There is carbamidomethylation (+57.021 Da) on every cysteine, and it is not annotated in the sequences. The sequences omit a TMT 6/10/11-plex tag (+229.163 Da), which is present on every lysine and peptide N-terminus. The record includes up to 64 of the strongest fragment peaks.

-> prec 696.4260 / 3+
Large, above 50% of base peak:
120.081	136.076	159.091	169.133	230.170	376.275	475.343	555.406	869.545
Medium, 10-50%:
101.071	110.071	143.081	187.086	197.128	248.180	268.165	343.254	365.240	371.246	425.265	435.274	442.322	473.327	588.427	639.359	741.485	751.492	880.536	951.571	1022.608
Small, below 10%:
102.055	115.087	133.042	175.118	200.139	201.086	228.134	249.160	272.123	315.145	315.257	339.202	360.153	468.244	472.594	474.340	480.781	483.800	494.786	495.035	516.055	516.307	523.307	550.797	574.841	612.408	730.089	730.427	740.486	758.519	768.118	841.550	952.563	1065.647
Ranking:
1. IVLWQPVAAEYIVK, probability 99%
PTMs: only the fixed ones; Theoretical neutral mass: 2086.2596 Da; Precursor error: -1.7 ppm; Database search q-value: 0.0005; Protein match: Carboxypeptidase B2 (CPB2, Q2KIG3); Residues: 51-64; Observed mass: 2086.256 Da
Peak assignments:
imm. Q: 101.071
imm. E: 102.055
int(AA-CO): 115.087
imm. Y: 136.076
int(AA): 143.081
imm. W: 159.091
int(PV-CO): 169.133
int(PV): 197.128
int(AE): 201.086
whole tag: 230.170
int(PVA): 268.165
int(AAE): 272.123
int(WQ): 315.145
a1+: 315.257
int(PVAA): 339.202
b1+: 343.254
y1+: 376.275
b2+: 442.322
int(PVAAE): 468.244
y2+: 475.343
b3+: 555.406
y3+: 588.427
b4+: 741.485
y4+: 751.492
a5+: 841.550
b5+: 869.545
y5+: 880.536
y6+: 951.571
y7+: 1022.608

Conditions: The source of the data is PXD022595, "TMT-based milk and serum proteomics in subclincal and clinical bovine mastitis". Sample organism: Bos taurus. The sample: material: serum. Digested with trypsin. MS used: Q Exactive.